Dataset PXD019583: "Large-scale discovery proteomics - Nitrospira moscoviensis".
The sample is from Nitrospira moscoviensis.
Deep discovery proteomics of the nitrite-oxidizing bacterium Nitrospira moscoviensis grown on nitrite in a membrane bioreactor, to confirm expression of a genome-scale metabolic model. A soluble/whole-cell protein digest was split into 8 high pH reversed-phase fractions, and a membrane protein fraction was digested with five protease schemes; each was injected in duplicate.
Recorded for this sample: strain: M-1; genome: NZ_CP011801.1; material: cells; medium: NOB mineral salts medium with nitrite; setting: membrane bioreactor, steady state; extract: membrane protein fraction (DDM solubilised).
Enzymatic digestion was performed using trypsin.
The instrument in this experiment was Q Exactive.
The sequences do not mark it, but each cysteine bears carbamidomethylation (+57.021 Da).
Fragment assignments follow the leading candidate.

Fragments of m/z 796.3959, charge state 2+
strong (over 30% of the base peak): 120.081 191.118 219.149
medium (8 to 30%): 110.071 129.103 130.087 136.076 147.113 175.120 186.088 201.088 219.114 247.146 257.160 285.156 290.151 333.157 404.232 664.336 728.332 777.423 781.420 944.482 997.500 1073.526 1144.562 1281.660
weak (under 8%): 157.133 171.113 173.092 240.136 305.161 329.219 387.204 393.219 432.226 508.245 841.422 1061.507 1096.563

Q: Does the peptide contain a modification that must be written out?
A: Yes. On the peptide: oxidation on M13.

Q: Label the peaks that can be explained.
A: 147.11 y1 +K; 393.22 y3 +M[Oxidation]V; 508.25 y4 +D; 728.33 y6 +GY; 841.42 y7 +L; 1061.51 y9 +GY; 247.15 b2 +FV; 432.23 b5 +GGA; 129.10 y1-H2O; 130.09 y1-NH3; 329.22 y3-CH4SO; 664.34 y6-CH4SO; 777.42 y7-CH4SO; 997.50 y9-CH4SO; 1281.66 y13-CH4SO; 219.15 a2; 404.23 a5; 171.11 internal AV; 186.09 internal GGA; 285.16 internal VGGA; 120.08 imm(F); 136.08 imm(Y)

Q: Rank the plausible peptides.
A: FVGGAVGYLGYDM[Oxidation]VK
Probability correct: 0.99

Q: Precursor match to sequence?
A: Compared with the calculated m/z (796.3949), the error amounts to +1.3 ppm.

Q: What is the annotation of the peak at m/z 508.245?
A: The signal at m/z 508.245 corresponds to y4, namely the last 4 residues (DMVK), charge 1+.